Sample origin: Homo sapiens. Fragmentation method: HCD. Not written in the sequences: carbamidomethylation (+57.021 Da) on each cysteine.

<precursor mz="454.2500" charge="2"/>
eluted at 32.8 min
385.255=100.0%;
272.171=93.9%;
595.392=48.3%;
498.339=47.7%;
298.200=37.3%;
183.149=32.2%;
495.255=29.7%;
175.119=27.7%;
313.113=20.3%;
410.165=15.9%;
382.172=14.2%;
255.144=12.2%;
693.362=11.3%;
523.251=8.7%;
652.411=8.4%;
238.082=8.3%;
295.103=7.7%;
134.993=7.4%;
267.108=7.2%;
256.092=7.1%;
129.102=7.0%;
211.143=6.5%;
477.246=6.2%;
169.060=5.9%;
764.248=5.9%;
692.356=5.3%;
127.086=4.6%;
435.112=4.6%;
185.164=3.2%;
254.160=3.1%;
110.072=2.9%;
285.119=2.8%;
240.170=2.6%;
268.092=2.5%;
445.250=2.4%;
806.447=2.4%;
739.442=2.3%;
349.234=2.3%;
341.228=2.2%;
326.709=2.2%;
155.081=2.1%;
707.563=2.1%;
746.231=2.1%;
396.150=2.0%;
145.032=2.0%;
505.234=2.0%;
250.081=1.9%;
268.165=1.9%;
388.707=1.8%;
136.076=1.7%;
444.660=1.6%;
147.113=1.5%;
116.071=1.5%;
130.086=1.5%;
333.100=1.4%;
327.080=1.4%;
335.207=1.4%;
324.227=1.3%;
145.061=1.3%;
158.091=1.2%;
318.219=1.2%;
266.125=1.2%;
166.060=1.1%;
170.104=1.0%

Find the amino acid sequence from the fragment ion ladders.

For the precursor at m/z 454.2500 in charge state 2+, the neutral mass is 906.485 Da.

y ladder as read from the C-terminus, with water plus a proton (19.018) as the base:
y1 175.119: +156.101 = R
y2 272.171: +97.052 = P
y3 385.255: +113.084 = L/I
y4 498.339: +113.084 = L/I
y5 595.392: +97.053 = P
y6 652.411: +57.019 = G
y7 739.442: +87.031 = S
Final y -> MH+: 168.05 = an unread stretch

For the b series, read from the N-terminus and start from a proton (1.007):
b? 169.060: +168.053 = an unread stretch
b? 256.092: +87.032 = S
b? 313.113: +57.021 = G
b? 410.165: +97.052 = P
b? 523.251: +113.086 = L/I
From the final b ion to the full peptide (MH+, water subtracted): 366.23 = an unread stretch

The steps fix <168.053>SGPLLPR, where a mass stands for residues that they leave open. I and L are not distinguished.

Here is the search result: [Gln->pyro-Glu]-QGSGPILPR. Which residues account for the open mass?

168.053 = [Gln->pyro-Glu]-QG (calculated 168.053)
The peptide's calculated mass is 906.492 Da.

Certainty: good
Fragment matches:
* 127.086 = internal-GP-CO
* 145.061 = internal-GS
* 155.081 = internal-GP
* 158.091 = y1-NH3
* 169.060 = b2
* 175.119 = y1
* 183.149 = internal-PI-CO
* 211.143 = internal-PI
* 238.082 = b3-H2O
* 254.160 = y2-H2O
* 255.144 = y2-NH3
* 256.092 = b3
* 268.165 = internal-GPI
* 272.171 = y2
* 285.119 = a4
* 295.103 = b4-H2O
* 298.200 = y5 2+
* 313.113 = b4
* 324.227 = internal-PIL
* 326.709 = y6 2+
* 382.172 = a5
* 385.255 = y3
* 410.165 = b5
* 445.250 = precursor-H2O 2+
* 495.255 = a6
* 498.339 = y4
* 505.234 = b6-H2O
* 523.251 = b6
* 595.392 = y5
* 652.411 = y6
* 739.442 = y7